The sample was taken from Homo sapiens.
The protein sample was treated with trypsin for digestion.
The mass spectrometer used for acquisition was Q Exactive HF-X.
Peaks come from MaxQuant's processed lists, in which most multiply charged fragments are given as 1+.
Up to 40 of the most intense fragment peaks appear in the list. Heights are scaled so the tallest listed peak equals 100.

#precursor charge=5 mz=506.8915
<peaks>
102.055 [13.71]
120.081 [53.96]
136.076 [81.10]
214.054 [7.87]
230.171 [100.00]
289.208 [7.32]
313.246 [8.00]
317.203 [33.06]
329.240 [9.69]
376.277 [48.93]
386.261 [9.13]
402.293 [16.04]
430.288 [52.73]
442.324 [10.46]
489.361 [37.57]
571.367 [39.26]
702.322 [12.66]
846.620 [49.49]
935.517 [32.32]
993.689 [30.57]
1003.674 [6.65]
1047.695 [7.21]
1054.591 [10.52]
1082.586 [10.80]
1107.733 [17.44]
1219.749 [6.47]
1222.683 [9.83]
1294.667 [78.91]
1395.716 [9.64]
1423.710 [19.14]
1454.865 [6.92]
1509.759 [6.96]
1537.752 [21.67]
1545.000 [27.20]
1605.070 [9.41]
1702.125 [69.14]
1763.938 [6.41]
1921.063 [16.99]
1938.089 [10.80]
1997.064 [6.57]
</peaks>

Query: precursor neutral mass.
A neutral mass of 2529.421 Da follows from (m/z − 1.00728) × 5.

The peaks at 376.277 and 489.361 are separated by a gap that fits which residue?
The interval measures 113.084 and matches leucine or isoleucine (L/I), residue mass 113.084.

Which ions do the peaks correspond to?
376.277 y1+, 489.361 y2+, 846.620 y3+, 993.689 y4+, 1107.733 y5+, 1938.089 y12+, 317.203 b1+, 430.288 b2+, 935.517 b6+, 1082.586 b7+, 1294.667 b9+, 1423.710 b10+, 1537.752 b11+, 1219.749 y6-NH3+, 1921.063 y12-NH3+, 289.208 a1+, 402.293 a2+, 1054.591 a7+, 1395.716 a10+, 1509.759 a11+, 102.055 imm E, 120.081 imm F, 136.076 imm Y, 230.171 tag ion

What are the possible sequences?
(+229.16)-SIYGERFPDENFK(+229.16)LK(+229.16)
Posterior probability: 0.99
Other contenders: n/a

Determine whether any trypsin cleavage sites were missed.
Missed after R6 and K13; count 2.

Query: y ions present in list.
y1, y2, y3, y4, y5 and y12.

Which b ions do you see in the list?
b1, b2, b6, b7, b9, b10 and b11.

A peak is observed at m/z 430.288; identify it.
m/z 430.288 is labelled b2+, which refers to the first 2 residues (SI), charge 1+.